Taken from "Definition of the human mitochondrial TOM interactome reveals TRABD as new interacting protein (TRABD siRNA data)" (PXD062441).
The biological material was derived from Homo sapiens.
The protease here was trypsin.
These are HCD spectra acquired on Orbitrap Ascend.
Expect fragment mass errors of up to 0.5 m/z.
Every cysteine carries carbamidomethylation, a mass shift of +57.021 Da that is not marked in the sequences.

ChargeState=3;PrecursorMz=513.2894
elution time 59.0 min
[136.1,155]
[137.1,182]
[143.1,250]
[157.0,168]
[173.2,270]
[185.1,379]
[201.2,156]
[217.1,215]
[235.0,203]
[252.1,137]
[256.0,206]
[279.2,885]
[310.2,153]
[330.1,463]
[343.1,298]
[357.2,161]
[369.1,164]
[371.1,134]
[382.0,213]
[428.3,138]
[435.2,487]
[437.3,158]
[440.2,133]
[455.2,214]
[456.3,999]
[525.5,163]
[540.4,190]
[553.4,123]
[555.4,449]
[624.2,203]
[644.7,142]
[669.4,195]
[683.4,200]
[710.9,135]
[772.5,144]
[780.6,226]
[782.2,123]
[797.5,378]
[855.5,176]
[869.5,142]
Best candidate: LAAVDATVNQVLASR(+10.01) (99%)
PTMs: a heavy SILAC label on R15
Molecular formula: C59[13C]6H114N16[15N]4O22
Calculated mass: 1536.8499 Da
Precursor error: -2.3 ppm
Cleavages seen: 6 of 14
Taxon: Homo sapiens
Measured neutral mass: 1536.846 Da
Stretches of unproven order: L1-A3, V4-V8, A13-R15
Ions assigned:
[136.1,155] "?"
[137.1,182] "?"
[143.1,250] "?"
[157.0,168] "a2"
[173.2,270] "?"
[185.1,379] "y1 or b2"
[201.2,156] "?"
[217.1,215] "?"
[235.0,203] "?"
[252.1,137] "?"
[256.0,206] "b3"
[279.2,885] "?"
[310.2,153] "?"
[330.1,463] "?"
[343.1,298] "y3"
[357.2,161] "?"
[369.1,164] "?"
[371.1,134] "b8++"
[382.0,213] "?"
[428.3,138] "b9++"
[435.2,487] "?"
[437.3,158] "?"
[440.2,133] "?"
[455.2,214] "?"
[456.3,999] "y4"
[525.5,163] "?"
[540.4,190] "?"
[553.4,123] "?"
[555.4,449] "y5"
[624.2,203] "?"
[644.7,142] "?"
[669.4,195] "?"
[683.4,200] "y6"
[710.9,135] "?"
[772.5,144] "?"
[780.6,226] "?"
[782.2,123] "?"
[797.5,378] "y7"
[855.5,176] "b9"
[869.5,142] "?"